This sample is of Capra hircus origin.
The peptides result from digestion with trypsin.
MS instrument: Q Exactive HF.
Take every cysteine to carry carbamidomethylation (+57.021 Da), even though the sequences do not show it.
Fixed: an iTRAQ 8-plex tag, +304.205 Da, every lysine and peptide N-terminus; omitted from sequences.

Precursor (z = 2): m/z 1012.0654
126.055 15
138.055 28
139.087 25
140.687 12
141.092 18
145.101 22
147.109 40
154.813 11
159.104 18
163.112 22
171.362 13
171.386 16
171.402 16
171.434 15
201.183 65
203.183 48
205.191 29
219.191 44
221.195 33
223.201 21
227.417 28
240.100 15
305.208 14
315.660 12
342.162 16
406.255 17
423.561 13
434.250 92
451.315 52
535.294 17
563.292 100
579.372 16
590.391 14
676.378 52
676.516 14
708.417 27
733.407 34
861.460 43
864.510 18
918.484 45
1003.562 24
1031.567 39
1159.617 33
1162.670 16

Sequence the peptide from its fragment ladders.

The neutral mass is 2022.116 Da for the 2+ precursor at m/z 1012.0654.

Starting from water plus a proton (19.018), the y series reads from the C-terminus:
y1 451.315: +432.297 = K(+304.21)
y2 579.372: +128.057 = Q
y3 708.417: +129.045 = E
y? 864.510: +156.093 = a mass that would fit R, or G + V
y? 1162.670: +298.160 = an unassigned stretch
Subtracting the last y ion from MH+: 860.45 = an unassigned stretch

Take a proton (1.007) as the start and read the b series from the N-terminus:
b1 434.250: +433.243 = E with the terminal +304.21
b2 563.292: +129.042 = E
b3 676.378: +113.086 = L/I
b4 733.407: +57.029 = G
b5 861.460: +128.053 = Q
b6 918.484: +57.024 = G
b7 1031.567: +113.083 = L/I
b8 1159.617: +128.050 = Q

Together the steps give EELGQGLQ(156.093 Da)EQK, with each open stretch written as its mass. Any L could be I.

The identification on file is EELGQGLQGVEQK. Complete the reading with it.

Gap 156.093 -> GV (156.090)
Whole peptide: calculated 2022.121 Da, measured 2022.116.

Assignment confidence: 0.99
Fragment matches:
| m/z | ion |
|---|---|
| 451.315 | y1 |
| 579.372 | y2 |
| 708.417 | y3 |
| 864.510 | y5 |
| 1162.670 | y8 |
| 434.250 | b1 |
| 563.292 | b2 |
| 676.378 | b3 |
| 733.407 | b4 |
| 861.460 | b5 |
| 918.484 | b6 |
| 1031.567 | b7 |
| 1159.617 | b8 |
| 406.255 | a1 |
| 535.294 | a2 |
| 1003.562 | precursor-17(2+) |